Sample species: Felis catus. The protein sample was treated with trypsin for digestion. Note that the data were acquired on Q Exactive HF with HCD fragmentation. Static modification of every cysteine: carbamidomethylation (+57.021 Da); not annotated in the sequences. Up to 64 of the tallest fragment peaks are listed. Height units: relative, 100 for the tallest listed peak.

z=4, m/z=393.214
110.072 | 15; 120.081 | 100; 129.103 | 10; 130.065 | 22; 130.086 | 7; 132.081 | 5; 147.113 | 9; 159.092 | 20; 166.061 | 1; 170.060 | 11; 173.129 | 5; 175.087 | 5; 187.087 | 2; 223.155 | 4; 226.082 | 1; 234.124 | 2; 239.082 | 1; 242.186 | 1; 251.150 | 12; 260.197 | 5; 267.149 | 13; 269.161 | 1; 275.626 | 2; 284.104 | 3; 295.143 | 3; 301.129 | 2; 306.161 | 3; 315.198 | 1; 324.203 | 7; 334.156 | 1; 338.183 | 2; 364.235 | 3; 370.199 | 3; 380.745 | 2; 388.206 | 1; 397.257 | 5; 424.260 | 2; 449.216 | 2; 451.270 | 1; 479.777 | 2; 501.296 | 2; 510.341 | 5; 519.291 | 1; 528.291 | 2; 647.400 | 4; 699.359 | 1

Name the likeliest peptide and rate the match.
FFWNQSLHLHLK (confident)

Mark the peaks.
110.072 (imm. H), 120.081 (imm. F), 129.103 (y1-H2O), 130.086 (y1-NH3), 147.113 (y1), 159.092 (imm. W), 223.155 (int. LH-CO), 242.186 (y2-H2O), 251.150 (int. LH), 260.197 (y2), 267.149 (a2), 295.143 (b2), 301.129 (int. WN), 306.161 (int. FW-CO), 324.203 (y5^2), 334.156 (int. FW), 338.183 (int. SLH), 364.235 (int. LHL), 380.745 (y6^2), 397.257 (y3), 424.260 (y7^2), 451.270 (int. SLHL), 479.777 (y8-NH3^2), 501.296 (int. LHLH), 510.341 (y4), 647.400 (y5)

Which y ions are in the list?
y1, y2, y3, y4, y5, y6 and y7.

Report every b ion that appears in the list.
b2.

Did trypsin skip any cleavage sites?
None present.